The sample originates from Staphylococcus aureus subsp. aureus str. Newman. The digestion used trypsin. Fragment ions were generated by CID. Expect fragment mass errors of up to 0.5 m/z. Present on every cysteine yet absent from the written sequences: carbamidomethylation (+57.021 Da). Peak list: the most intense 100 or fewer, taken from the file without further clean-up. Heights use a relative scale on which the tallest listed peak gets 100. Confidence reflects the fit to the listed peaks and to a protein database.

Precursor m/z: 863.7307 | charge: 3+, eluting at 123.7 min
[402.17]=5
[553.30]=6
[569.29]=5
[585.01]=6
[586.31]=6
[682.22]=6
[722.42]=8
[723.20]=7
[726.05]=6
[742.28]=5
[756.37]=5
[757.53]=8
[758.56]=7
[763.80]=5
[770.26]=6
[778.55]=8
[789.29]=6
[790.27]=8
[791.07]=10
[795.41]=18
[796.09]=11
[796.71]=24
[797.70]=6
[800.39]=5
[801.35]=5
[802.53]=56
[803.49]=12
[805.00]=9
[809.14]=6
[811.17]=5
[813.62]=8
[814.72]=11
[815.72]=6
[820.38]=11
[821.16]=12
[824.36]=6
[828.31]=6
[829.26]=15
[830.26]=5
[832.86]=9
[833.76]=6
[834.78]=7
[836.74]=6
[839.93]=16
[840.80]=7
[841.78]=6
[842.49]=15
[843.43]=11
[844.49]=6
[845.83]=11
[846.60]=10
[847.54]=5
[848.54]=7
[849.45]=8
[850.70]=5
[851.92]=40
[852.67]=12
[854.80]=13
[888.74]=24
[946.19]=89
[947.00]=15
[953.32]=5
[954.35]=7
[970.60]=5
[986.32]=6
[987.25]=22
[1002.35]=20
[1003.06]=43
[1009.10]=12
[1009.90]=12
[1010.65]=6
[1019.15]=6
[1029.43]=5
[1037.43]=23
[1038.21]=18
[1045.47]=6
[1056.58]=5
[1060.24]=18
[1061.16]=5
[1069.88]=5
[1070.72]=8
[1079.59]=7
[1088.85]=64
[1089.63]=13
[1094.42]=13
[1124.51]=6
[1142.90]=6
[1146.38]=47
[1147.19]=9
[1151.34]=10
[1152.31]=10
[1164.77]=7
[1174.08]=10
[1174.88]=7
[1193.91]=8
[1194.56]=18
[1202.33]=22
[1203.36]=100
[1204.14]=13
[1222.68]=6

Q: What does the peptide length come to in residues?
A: 22 amino acid residues.

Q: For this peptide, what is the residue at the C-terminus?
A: Lysine, written K.

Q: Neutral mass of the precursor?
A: 2588.170 Da, which is the difference m/z − 1.00728 multiplied by 3.

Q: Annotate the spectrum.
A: [(553.30, "y4+"), (722.42, "y11++"), (946.19, "y15++"), (1002.35, "y16++"), (1060.24, "y17++"), (1088.85, "y18++"), (1203.36, "y20++"), (802.53, "y20+++"), (586.31, "b6+"), (1019.15, "b18++"), (795.41, "y6-H2O+"), (888.74, "y14++ or b16++"), (1146.38, "b11+ or y19++")]

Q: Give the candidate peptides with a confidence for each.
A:
1) ALNDGDIDM(ox)NAFQHFAFLDQYK, 0.99